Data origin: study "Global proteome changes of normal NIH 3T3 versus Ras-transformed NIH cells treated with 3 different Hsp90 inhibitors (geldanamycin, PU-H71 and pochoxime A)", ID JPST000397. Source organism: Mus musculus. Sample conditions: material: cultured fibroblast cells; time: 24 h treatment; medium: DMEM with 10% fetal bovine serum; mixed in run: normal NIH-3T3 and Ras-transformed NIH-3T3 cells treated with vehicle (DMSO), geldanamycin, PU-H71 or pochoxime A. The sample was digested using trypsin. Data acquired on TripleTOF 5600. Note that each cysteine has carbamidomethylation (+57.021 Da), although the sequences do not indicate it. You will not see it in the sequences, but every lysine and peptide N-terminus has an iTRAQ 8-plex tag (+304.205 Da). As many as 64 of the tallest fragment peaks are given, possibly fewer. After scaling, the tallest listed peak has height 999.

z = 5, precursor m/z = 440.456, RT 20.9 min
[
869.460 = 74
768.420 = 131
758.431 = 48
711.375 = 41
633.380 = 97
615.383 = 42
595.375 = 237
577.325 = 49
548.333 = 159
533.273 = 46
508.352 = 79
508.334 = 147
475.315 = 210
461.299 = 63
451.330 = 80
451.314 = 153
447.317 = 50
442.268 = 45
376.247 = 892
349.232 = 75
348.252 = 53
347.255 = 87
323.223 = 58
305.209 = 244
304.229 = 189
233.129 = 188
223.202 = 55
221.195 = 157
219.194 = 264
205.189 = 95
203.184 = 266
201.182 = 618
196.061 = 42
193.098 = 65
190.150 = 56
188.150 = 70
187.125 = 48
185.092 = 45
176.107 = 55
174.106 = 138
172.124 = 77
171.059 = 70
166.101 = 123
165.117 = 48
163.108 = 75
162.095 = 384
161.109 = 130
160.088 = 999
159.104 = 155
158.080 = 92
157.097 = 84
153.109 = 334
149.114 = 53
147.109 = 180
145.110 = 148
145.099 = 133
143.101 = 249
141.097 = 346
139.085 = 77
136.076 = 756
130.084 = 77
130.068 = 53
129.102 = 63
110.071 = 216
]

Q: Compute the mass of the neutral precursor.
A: 2197.244 Da, the result of (m/z minus 1.00728) times 5.

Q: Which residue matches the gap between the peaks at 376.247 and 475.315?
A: A residue mass of 99.068, that of valine (V), matches the observed gap of 99.068.

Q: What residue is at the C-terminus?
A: Lysine, written K.

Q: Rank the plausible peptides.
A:
- AVTGYKDPYSGK, very strong, 99%

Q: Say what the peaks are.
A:
immonium Y	136.076
intact tag	305.209
a1	348.252
b1	376.247
a2	447.317
y1	451.314
b2	475.315
y2	508.334
y3	595.375
b4-H2O	615.383
b4	633.380
y4	758.431
int GYKD	768.420